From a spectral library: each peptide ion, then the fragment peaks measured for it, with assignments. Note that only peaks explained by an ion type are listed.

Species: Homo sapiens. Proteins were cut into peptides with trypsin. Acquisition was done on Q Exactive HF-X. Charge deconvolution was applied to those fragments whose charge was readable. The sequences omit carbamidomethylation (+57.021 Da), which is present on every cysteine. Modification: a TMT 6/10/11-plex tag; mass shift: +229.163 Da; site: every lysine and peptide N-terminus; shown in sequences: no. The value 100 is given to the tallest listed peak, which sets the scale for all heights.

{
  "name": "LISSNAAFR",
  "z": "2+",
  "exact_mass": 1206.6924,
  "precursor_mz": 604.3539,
  "moz": [112.09, 120.08, 158.09, 175.12, 230.17, 305.16, 315.26, 322.19, 343.26, 360.15, 376.20, 456.34, 464.26, 543.37, 612.39, 630.40, 744.45, 752.37, 787.49, 815.49, 865.45, 886.52, 1207.70],
  "ab": [6, 27, 12, 46, 100, 11, 16, 3, 23, 3, 3, 10, 2, 6, 3, 5, 19, 11, 3, 16, 14, 9, 58],
  "ann": ["Imm-R-NH3", "Imm-F", "y1-NH3", "y1", "tag ion", "y2-NH3", "a1", "y2", "b1", "SSNA internal", "y3-NH3", "b2", "y4", "b3", "b4-H2O", "b4", "b5", "y7", "a6", "b6", "y8", "b7", "precursor"]
}
How sure: 99%

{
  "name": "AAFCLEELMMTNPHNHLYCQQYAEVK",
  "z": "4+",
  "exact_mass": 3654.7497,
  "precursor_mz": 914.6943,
  "moz": [101.07, 102.06, 104.05, 110.07, 120.08, 133.04, 136.08, 207.12, 215.14, 230.17, 235.12, 241.08, 243.13, 251.15, 252.11, 259.09, 289.10, 301.21, 324.10, 349.16, 365.19, 372.17, 372.25, 376.28, 417.16, 475.35, 486.22, 519.31, 586.38, 599.31, 604.39, 651.35, 675.43, 679.35, 762.37, 764.43, 792.43, 838.49, 921.47, 949.52, 966.55, 1022.52, 1050.52, 1163.60, 1254.64, 1294.64, 1417.70, 1640.77, 1857.86, 1988.93, 1998.98, 2016.00, 2125.99, 2239.07],
  "ab": [11, 25, 17, 20, 15, 14, 22, 5, 6, 60, 10, 8, 16, 5, 11, 25, 10, 10, 5, 9, 7, 9, 19, 81, 5, 56, 7, 29, 7, 7, 43, 5, 66, 85, 6, 6, 64, 40, 63, 7, 10, 6, 100, 41, 6, 13, 7, 5, 6, 7, 5, 9, 13, 6],
  "ann": ["Imm-Q", "Imm-E", "Imm-M", "Imm-H", "Imm-F", "Imm-C(cam)", "Imm-Y", "PH-CO internal", "LE-CO internal", "tag ion", "PH internal", "EE-H2O internal", "LE internal", "HL internal", "HN internal", "EE internal", "CQ internal", "b1", "YC internal", "NPH internal", "NHL internal", "LEE internal", "b2", "y1", "CQQ internal", "y2", "PHNH internal", "b3", "y3-H2O", "PHNHL internal", "y3", "a4", "y4", "b4", "PHNHLY internal", "a5", "b5", "y5", "b6", "y6-NH3", "y6", "a7", "b7", "b8", "y8", "b9", "y9", "b12", "b14-NH3", "b15", "y14-NH3", "y14", "b16", "b17"]
}
How sure: 99%

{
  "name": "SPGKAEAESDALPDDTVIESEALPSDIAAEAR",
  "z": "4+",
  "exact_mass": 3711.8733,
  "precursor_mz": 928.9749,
  "moz": [102.06, 175.12, 185.09, 199.07, 201.09, 213.09, 215.14, 217.08, 230.17, 243.13, 246.16, 288.12, 300.12, 317.20, 328.11, 385.21, 401.17, 413.20, 429.16, 441.20, 446.24, 484.24, 517.27, 528.23, 630.36, 745.39, 832.42, 912.44, 1028.62, 1042.56, 1099.65, 1113.59, 1228.70, 1242.63, 1329.67, 1430.76, 1458.71, 1473.80, 1501.79, 1586.88, 1596.87, 1614.88, 1826.96, 1941.99, 2025.02, 2043.03, 2114.10, 2124.09, 2142.10, 2255.19],
  "ab": [2, 7, 2, 3, 2, 4, 2, 4, 7, 4, 9, 3, 6, 4, 14, 2, 2, 3, 8, 1, 2, 2, 3, 3, 11, 2, 3, 1, 4, 8, 2, 9, 6, 2, 4, 30, 2, 1, 51, 7, 3, 100, 6, 12, 21, 21, 2, 6, 10, 2],
  "ann": ["Imm-E", "y1", "PS internal", "ES-H2O internal", "AE internal", "PD internal", "IE-CO internal", "ES internal", "tag ion", "IE internal", "y2", "AES internal", "PSD internal", "b1", "PDD internal", "IAAE internal", "AEAE internal", "LPSD internal", "PDDT internal", "LPDD internal", "y4", "PSDIA internal", "y5", "PDDTV internal", "y6", "y7", "y8", "y9-NH3", "b6", "y10", "b7", "y11", "b8", "y12", "y13", "b10", "y14", "a11", "b11", "a12", "b12-H2O", "b12", "b14", "b15", "b16-H2O", "b16", "a17", "b17-H2O", "b17", "b18"]
}
How sure: 99%

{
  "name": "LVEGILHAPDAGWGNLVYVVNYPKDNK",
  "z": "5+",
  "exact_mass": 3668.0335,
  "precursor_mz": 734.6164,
  "moz": [110.07, 136.08, 159.09, 172.07, 214.12, 230.17, 235.14, 263.14, 284.13, 343.26, 362.21, 376.28, 442.32, 490.32, 571.37, 605.35, 628.39, 741.47, 854.56, 991.62, 1059.66, 1062.65, 1222.72, 1274.73, 1319.74, 1336.77, 1345.77, 1402.79, 1435.84, 1534.90, 1540.84, 1560.88, 1588.87, 1645.90, 1680.94, 1697.97, 1731.94, 1741.93, 1759.94, 1797.04, 1845.03, 1873.02, 1972.09],
  "ab": [27, 43, 25, 5, 7, 37, 20, 24, 5, 5, 6, 13, 5, 23, 7, 5, 11, 20, 32, 52, 98, 57, 35, 19, 6, 55, 13, 53, 60, 35, 5, 20, 15, 40, 8, 62, 12, 5, 100, 12, 8, 45, 9],
  "ann": ["Imm-H", "Imm-Y", "Imm-W", "GN internal", "VN internal", "tag ion", "VY-CO internal", "VY internal", "APD internal", "b1", "VYV internal", "y1", "b2", "y2", "b3", "y3", "b4", "b5", "b6", "b7", "y5", "b8", "y6", "b10", "y7-NH3", "y7", "b11", "b12", "y8", "y9", "y24-H2O++", "a13", "b13", "b14", "y10-NH3", "y10", "a15", "b15-H2O", "b15", "y11", "a16", "b16", "b17"]
}
How sure: 99%

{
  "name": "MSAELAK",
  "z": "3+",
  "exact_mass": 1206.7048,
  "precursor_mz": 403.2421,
  "moz": [102.06, 224.16, 230.17, 333.22, 361.21, 376.28, 420.25, 430.23, 447.31, 448.24, 491.29, 501.27, 519.28, 560.40, 620.33, 648.32, 761.41],
  "ab": [24, 2, 63, 6, 20, 88, 8, 11, 100, 48, 20, 7, 58, 14, 30, 81, 4],
  "ann": ["Imm-E", "y2++", "tag ion", "a1", "b1", "y1", "a2", "b2-H2O", "y2", "b2", "a3", "b3-H2O", "b3", "y3", "a4", "b4", "b5"]
}
How sure: 95%

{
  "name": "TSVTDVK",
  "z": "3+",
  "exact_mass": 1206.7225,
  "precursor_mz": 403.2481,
  "moz": [230.17, 303.22, 331.22, 376.28, 390.26, 400.24, 418.25, 475.35, 489.32, 499.31, 517.32, 572.36, 590.37, 600.36, 618.37, 733.40],
  "ab": [69, 7, 20, 100, 12, 13, 65, 29, 15, 3, 24, 3, 15, 7, 4, 17],
  "ann": ["tag ion", "a1", "b1", "y1", "a2", "b2-H2O", "b2", "y2", "a3", "b3-H2O", "b3", "y3-H2O", "y3", "b4-H2O", "b4", "b5"]
}
How sure: 99%